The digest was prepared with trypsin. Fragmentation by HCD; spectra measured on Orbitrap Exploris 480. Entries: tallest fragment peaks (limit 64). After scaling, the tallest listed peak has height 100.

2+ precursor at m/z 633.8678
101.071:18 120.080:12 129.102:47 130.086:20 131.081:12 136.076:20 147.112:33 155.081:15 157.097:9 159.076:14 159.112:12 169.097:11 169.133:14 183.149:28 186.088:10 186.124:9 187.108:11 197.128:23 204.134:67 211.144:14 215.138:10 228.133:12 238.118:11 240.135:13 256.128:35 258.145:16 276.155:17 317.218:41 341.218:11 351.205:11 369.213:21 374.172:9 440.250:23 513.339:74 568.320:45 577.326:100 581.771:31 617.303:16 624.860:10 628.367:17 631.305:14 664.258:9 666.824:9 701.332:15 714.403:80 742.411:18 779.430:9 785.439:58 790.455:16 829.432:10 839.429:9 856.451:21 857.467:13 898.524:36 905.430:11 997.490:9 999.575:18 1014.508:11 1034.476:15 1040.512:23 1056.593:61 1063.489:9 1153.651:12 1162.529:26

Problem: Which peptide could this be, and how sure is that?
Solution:
  LPGTLAPELVEK (prob. 0.99)

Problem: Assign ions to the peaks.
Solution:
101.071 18 n/a
120.080 12 n/a
129.102 47 y1-H2O
130.086 20 y1-NH3
131.081 12 GT-CO internal
136.076 20 n/a
147.112 33 y1
155.081 15 PG internal
157.097 9 n/a
159.076 14 GT internal
159.112 12 n/a
169.097 11 AP internal
169.133 14 n/a
183.149 28 a2
186.088 10 n/a
186.124 9 n/a
187.108 11 n/a
197.128 23 TL-H2O internal
204.134 67 n/a
211.144 14 b2
215.138 10 TL internal
228.133 12 n/a
238.118 11 PGT-H2O internal
240.135 13 n/a
256.128 35 PGT internal
258.145 16 y2-H2O
276.155 17 y2
317.218 41 n/a
341.218 11 a4
351.205 11 b4-H2O
369.213 21 b4
374.172 9 n/a
440.250 23 PGTLA internal
513.339 74 n/a
568.320 45 y11-H2O^2
577.326 100 y11^2
581.771 31 n/a
617.303 16 n/a
624.860 10 parent-H2O^2
628.367 17 n/a
631.305 14 n/a
664.258 9 n/a
666.824 9 n/a
701.332 15 n/a
714.403 80 y6
742.411 18 n/a
779.430 9 b8
785.439 58 y7
790.455 16 n/a
829.432 10 n/a
839.429 9 n/a
856.451 21 n/a
857.467 13 n/a
898.524 36 y8
905.430 11 n/a
997.490 9 n/a
999.575 18 y9
1014.508 11 n/a
1034.476 15 n/a
1040.512 23 n/a
1056.593 61 y10
1063.489 9 n/a
1153.651 12 y11
1162.529 26 n/a
Likely also present: VGDNYDKIEQVASVSANNDPVIGK, charge 4, m/z 633.82; its peaks: b2 157.097, y2 204.134, y3 317.218, y5 513.339, y6 628.367, b6 664.258, y7 742.411, y8 856.451, b8 905.430, b9 1034.476, b10 1162.529